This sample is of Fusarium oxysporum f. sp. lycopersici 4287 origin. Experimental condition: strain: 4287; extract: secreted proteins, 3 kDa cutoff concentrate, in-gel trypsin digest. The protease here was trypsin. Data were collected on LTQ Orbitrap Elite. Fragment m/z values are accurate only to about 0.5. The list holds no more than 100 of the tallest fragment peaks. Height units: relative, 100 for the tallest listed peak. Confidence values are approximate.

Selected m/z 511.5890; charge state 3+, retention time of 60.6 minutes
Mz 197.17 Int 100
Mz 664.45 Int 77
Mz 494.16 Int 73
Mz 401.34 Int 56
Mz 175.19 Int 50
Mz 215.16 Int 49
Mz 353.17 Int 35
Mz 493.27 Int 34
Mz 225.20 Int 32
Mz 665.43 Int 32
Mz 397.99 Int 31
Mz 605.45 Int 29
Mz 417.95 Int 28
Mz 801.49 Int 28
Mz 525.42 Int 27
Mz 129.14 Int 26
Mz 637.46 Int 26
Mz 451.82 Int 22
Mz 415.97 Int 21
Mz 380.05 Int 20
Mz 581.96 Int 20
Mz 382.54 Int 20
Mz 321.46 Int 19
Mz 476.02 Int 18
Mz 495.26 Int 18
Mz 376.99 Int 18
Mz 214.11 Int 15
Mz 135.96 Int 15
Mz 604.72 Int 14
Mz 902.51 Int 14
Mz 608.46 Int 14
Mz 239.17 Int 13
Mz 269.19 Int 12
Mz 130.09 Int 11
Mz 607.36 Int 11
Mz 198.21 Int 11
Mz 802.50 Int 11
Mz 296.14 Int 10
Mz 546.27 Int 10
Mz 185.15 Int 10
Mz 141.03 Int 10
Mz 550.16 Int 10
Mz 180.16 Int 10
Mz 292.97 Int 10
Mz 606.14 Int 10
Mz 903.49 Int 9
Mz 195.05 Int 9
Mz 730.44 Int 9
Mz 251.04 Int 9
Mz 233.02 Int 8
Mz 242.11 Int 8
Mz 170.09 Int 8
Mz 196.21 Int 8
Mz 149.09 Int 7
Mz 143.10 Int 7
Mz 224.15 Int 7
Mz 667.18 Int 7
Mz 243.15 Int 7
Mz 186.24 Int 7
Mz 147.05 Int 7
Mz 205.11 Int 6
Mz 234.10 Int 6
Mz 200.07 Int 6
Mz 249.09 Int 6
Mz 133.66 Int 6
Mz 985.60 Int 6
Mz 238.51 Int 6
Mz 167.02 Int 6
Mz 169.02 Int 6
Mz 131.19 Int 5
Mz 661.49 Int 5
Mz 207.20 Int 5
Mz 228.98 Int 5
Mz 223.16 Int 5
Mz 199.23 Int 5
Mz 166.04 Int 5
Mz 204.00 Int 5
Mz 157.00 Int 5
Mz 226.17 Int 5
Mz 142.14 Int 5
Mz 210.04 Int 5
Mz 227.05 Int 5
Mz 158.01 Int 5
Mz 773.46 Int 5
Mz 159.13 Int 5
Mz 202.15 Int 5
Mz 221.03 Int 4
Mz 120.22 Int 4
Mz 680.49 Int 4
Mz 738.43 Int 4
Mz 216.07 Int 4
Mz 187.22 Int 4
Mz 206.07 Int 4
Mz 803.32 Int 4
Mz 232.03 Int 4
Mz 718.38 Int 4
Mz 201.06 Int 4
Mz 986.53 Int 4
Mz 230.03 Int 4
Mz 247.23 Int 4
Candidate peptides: {"ELQIM[+15.9949]THGIGFDR": "near certain, 99%"}
PTMs: oxidation on M5
Theoretical neutral mass: 1531.7453 Da
Error: -0.1 ppm
Intensity explained: 39%
Bonds covered: 8 of 12
Source protein: AB hydrolase-1 domain-containing protein (FOXG_02468, A0A0J9UF20)
Stretches of unproven order: E1-Q3, G10-D12
Ion assignments:
120.22,Imm-F
175.19,y1
215.16,a2
225.20,b2-18
353.17,b3-18
401.34,y7^2
451.82,y8^2
494.16,y4
495.26,y4 iso1
525.42,y9^2
581.96,y10^2
607.36,y5
664.45,y6
665.43,y6 iso1
801.49,y7
802.50,y7 iso1
902.51,y8
903.49,y8 iso1